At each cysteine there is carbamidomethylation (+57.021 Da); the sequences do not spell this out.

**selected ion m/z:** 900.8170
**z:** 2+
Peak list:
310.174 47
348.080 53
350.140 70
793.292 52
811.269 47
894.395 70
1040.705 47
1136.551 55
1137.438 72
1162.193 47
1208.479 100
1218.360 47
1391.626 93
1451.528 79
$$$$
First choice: YGEY[Phospho]AY[Phospho]YEYEYK 0.50 / YGEYAY[Phospho]Y[Phospho]EYEYK 0.10 / YGEYAY[Phospho]YEY[Phospho]EYK 0.10 / YGEYAYY[Phospho]EY[Phospho]EYK 0.05
Precursor neutral mass: 1799.619 Da
Fragment annotation under the best match: 310.174 -> y2 | 350.140 -> b3 | 894.395 -> y6 | 1137.438 -> y7

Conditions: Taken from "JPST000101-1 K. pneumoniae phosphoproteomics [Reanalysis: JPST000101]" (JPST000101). The sample was taken from Klebsiella pneumoniae. Recorded for this sample: extract: phosphopeptide enrichment. Proteins were digested with trypsin. Instrument: TripleTOF 5600.